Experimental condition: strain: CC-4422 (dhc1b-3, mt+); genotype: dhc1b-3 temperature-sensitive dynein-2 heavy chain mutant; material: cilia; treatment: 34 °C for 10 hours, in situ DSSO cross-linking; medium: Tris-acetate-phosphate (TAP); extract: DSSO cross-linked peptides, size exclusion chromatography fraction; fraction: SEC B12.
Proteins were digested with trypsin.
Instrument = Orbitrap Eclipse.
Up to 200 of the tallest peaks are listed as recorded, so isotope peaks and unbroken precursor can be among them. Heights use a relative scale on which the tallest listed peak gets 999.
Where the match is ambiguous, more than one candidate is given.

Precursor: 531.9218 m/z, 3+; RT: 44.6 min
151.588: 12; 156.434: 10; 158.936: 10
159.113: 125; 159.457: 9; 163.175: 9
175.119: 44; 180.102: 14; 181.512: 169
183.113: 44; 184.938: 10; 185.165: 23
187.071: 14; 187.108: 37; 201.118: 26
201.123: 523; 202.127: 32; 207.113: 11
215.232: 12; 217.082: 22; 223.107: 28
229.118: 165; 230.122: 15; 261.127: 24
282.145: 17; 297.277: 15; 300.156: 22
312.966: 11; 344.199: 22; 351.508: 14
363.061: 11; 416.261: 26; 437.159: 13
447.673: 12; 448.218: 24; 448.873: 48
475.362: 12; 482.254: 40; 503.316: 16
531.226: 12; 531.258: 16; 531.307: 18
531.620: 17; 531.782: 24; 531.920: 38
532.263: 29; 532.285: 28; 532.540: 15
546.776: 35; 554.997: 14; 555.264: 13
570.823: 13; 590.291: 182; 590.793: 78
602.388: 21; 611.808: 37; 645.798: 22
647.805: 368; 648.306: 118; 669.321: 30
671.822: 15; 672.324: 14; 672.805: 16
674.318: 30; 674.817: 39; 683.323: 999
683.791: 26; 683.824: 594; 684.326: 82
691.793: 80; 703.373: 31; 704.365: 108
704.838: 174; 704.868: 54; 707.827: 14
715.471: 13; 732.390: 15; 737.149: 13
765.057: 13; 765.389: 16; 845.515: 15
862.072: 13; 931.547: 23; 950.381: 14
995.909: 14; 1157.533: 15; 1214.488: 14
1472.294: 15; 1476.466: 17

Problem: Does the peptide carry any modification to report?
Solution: No, nothing to report.

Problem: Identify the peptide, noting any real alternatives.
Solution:
* DLADSEFERDQLR: 99%

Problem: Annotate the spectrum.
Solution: 175.119 (y1); 416.261 (y3); 344.199 (y5^2); 482.254 (y7^2); 546.776 (y8^2); 590.291 (y9^2); 647.805 (y10^2); 683.323 (y11^2); 229.118 (b2); 300.156 (b3); 674.318 (y11-18^2); 674.817 (y11-17^2); 282.145 (b3-18); 201.123 (a2); 531.920 (parent^3); 187.071 (int AD); 217.082 (int SE); 202.127 (a2+i); 230.122 (b2+i); 590.793 (y9^2+i); 648.306 (y10^2+i); 683.824 (y11^2+i); 684.326 (y11^2+2i)

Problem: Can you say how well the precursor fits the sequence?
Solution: The calculated m/z equals 531.9216; accordingly, the error equals +0.3 ppm.

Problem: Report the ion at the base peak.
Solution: Identity of m/z 683.323: y11^2 - the last 11 residues (ADSEFERDQLR), charge 2+.

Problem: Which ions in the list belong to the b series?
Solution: b2 and b3.